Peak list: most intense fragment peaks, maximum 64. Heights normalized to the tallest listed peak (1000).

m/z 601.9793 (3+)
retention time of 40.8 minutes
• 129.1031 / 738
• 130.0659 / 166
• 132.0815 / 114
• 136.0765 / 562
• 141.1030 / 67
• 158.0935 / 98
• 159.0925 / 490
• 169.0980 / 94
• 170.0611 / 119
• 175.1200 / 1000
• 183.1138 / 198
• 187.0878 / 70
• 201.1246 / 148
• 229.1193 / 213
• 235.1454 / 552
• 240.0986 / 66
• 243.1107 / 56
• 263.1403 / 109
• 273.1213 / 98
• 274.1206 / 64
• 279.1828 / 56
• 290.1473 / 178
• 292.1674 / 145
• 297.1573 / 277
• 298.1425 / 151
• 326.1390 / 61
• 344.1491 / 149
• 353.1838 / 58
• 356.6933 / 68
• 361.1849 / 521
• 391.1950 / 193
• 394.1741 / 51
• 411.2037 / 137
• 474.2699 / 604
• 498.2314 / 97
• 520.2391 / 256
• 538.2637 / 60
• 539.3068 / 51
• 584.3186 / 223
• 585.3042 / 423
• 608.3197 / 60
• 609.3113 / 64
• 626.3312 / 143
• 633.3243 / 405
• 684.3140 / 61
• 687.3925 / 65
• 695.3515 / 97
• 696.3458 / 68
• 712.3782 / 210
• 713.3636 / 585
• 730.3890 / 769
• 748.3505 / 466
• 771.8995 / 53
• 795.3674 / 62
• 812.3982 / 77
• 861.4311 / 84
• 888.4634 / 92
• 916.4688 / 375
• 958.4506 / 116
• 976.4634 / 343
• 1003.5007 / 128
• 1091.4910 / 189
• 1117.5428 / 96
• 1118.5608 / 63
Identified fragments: {"175.1200": "y1 +R", "290.1473": "y2 +D", "361.1849": "y3 +A", "474.2699": "y4 +L", "730.3890": "y6 +QQ", "916.4688": "y7 +W", "1003.5007": "y8 +S", "1117.5428": "y9 +N", "263.1403": "b2 +VY", "687.3925": "b6", "888.4634": "b8 +NS", "158.0935": "y1-NH3", "273.1213": "y2-NH3", "584.3186": "y5-H2O", "585.3042": "y5-NH3", "712.3782": "y6-H2O", "713.3636": "y6-NH3", "356.6933": "y6-H2O++", "235.1454": "a2", "141.1030": "internal-PA-CO", "169.0980": "internal-PA", "243.1107": "internal-QN", "274.1206": "internal-SW", "292.1674": "internal-YK", "297.1573": "internal-PAQ", "411.2037": "internal-PAQN", "498.2314": "internal-PAQNS", "684.3140": "internal-PAQNSW", "136.0765": "immonium Y", "159.0925": "immonium W"}
Shortlist:
1. VYKPAQNSWQQLADR 99%
Chemical formula: C80H122N24O24 | Theoretical neutral mass: 1802.9064 Da | Share of listed intensity explained: 61% | Measured neutral mass: 1802.916 Da

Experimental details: Taxon: Homo sapiens. The technique used to fragment the peptides was HCD.